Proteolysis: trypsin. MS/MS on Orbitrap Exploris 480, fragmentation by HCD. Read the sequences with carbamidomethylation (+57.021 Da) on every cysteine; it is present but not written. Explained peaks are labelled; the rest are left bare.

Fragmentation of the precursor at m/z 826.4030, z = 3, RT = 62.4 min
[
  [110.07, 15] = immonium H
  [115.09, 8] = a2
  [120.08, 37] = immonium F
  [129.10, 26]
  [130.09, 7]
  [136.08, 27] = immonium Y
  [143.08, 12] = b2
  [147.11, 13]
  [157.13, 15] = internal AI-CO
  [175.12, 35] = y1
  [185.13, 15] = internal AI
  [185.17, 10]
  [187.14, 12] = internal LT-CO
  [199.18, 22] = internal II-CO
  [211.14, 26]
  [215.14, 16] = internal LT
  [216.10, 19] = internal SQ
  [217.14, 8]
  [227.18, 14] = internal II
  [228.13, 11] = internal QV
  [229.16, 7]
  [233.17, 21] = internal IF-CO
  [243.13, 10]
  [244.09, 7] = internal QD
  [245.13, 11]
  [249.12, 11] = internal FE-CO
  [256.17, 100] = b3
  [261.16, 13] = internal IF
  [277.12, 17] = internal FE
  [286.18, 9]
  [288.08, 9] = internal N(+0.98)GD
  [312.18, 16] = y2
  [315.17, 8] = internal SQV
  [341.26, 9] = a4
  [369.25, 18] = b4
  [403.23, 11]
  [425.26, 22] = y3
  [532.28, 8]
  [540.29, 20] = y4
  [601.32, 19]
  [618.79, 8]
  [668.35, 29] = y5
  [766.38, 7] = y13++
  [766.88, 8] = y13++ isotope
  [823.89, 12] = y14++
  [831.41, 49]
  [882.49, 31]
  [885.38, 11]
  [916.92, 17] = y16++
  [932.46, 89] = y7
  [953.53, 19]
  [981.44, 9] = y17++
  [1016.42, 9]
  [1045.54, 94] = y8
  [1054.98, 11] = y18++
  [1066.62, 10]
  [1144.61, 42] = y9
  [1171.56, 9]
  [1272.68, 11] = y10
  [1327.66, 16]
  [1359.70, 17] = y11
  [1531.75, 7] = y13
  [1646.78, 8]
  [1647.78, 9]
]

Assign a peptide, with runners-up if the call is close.
AAIIFEGEN(+0.98)GDSQVLTYQDLHR (0.99)